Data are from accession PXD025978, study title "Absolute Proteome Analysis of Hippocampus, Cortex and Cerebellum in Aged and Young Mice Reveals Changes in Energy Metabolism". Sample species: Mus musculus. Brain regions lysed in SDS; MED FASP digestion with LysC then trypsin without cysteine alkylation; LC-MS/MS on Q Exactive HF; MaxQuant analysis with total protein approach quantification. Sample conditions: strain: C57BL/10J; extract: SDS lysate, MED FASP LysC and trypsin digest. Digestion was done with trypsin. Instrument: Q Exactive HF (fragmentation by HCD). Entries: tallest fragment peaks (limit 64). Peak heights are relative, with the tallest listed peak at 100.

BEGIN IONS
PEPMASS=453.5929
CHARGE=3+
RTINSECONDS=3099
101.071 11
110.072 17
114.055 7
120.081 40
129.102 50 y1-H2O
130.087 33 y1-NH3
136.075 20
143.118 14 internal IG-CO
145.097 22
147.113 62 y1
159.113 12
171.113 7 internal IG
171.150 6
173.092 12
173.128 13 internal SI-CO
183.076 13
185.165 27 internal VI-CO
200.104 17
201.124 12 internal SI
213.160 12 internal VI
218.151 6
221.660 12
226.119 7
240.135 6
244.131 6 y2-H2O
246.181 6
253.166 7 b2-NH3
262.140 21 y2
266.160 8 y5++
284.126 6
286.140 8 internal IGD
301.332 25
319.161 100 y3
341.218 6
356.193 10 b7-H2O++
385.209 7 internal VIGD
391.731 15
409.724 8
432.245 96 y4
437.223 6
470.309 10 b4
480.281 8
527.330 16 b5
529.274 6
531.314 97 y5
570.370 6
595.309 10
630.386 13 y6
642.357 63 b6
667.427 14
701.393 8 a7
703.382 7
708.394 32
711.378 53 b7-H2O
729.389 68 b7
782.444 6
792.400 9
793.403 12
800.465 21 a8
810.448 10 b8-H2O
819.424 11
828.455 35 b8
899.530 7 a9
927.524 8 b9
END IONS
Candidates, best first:
1. LRSIGDSVVIGDK [99%]
Modifications: none
Elemental formula: C58H103N17O20
Theoretical neutral mass: 1357.7565 Da
Mass error: +0.3 ppm
Matched intensity: 69%
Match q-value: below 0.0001
From protein: Inositol 1,4,5-trisphosphate-gated calcium channel ITPR1 (Itpr1, P11881)
Protein positions: 169-181
Observed mass: 1357.757 Da
Residues the ladder does not order: L1-I4